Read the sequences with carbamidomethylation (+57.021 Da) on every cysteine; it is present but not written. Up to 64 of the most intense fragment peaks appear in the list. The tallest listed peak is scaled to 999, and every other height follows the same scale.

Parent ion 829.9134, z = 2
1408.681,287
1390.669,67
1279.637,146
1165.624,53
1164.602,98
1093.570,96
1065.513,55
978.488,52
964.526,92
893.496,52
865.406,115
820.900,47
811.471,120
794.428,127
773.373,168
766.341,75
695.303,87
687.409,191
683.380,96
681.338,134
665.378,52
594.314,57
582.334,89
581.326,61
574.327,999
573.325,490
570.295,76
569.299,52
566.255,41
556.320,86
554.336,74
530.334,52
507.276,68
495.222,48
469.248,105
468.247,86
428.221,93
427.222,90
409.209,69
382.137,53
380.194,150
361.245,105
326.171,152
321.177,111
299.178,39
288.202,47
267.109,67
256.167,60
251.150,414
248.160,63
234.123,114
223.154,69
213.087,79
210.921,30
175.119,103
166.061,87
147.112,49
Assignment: LHEDAEAVLSSSVSSK (high)
Modifications: none
Elemental formula: C69H115N19O28
Calculated mass: 1657.8159 Da
Intensity explained: 43%
Bond coverage: 13 of 15
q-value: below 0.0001
Protein: Mitochondrial coenzyme A transporter SLC25A42 (SLC25A42, Q86VD7)
Protein's organism: Homo sapiens
Neutral mass: 1657.812 Da
Fragment assignments:
147.112 → y1
223.154 → a2
251.150 → b2
267.109 → internal-HE
321.177 → y3
380.194 → b3
382.137 → internal-HED
495.222 → b4
507.276 → y5
566.255 → b5
594.314 → y6
681.338 → y7
695.303 → b6
766.341 → b7
773.373 → y15^2
794.428 → y8
820.900 → precursor-H2O^2
865.406 → b8
893.496 → y9
964.526 → y10
978.488 → b9
1065.513 → b10
1093.570 → y11
1164.602 → y12
1279.637 → y13
1390.669 → y14-H2O
1408.681 → y14

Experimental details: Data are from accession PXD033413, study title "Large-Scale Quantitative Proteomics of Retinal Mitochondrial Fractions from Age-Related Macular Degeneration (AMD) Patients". Taxon: Homo sapiens. Conditions of this sample: material: retinal pigment epithelium, organelle-enriched fraction; clinical group: early AMD (Minnesota Grading System stage 2). Proteins were proteolysed with trypsin. Mass spectrometer used: Orbitrap Fusion Lumos.